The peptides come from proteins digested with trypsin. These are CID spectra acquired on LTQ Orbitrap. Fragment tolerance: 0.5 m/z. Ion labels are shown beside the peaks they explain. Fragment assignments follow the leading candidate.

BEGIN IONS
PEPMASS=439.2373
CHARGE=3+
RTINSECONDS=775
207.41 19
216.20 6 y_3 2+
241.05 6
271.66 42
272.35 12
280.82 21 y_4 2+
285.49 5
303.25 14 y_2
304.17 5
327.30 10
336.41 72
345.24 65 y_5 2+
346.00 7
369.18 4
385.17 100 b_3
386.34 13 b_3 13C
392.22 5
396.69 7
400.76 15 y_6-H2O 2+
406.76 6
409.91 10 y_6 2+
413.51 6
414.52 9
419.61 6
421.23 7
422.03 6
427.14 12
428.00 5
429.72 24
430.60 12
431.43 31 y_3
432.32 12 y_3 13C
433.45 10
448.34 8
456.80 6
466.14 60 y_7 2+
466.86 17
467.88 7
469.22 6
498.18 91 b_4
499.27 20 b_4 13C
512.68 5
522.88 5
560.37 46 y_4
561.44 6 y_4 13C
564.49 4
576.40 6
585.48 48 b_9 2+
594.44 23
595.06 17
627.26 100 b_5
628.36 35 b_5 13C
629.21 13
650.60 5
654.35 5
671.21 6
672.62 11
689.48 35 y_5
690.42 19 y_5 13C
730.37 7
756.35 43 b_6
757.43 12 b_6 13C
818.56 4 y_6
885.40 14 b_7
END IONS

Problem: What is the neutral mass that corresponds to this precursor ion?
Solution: Multiplying (m/z − 1.00728) by 3 gives a neutral mass of 1314.690 Da.

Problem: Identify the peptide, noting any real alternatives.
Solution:
* RIDIEEEQRK - 99%

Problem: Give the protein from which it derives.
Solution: DNA-binding response OmpR family regulator (C8U37_10722, A0A2T5ILF3), residues 123 to 132.

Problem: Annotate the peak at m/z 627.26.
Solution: The peak at m/z 627.26 is b_5: the first 5 residues (RIDIE), charge 1+.

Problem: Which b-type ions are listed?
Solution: b3, b4, b5, b6, b7 and b9.